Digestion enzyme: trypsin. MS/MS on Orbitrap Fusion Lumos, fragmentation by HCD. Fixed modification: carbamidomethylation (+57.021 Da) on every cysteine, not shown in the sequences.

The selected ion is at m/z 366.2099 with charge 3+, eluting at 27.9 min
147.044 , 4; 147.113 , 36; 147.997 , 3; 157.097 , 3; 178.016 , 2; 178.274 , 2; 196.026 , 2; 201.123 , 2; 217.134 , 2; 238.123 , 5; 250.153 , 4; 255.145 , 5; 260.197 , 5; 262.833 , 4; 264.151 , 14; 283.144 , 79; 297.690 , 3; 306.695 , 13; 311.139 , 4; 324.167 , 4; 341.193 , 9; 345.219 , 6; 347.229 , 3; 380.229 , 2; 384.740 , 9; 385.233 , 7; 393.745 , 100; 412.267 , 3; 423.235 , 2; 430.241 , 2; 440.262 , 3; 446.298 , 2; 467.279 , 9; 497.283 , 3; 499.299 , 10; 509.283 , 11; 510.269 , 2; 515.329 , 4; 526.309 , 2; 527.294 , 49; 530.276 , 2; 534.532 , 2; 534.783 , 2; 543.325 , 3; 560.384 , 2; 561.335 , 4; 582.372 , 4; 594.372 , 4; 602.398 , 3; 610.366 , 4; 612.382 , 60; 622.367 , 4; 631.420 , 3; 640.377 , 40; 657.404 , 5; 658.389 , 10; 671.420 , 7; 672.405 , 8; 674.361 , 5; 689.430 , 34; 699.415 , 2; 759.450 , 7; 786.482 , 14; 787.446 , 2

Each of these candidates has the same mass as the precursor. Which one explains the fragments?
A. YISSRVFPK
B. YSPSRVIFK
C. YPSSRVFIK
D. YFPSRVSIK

D, that is, YFPSRVSIK.

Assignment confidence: high, 99%
Annotation: 147.113 y1+ | 201.123 internal SI | 260.197 y2+ | 262.833 y7+++ | 283.144 a2+ | 311.139 b2+ | 341.193 internal PSR | 345.219 y6++ | 347.229 y3+ | 384.740 y7-H2O++ | 385.233 y7-NH3++ | 393.745 y7++ | 430.241 internal SRVS | 440.262 internal PSRV | 446.298 y4+ | 467.279 y8++ | 527.294 internal PSRVS | 602.398 y5+ | 640.377 internal PSRVSI | 671.420 y6-H2O+ | 672.405 y6-NH3+ | 689.430 y6+ | 786.482 y7+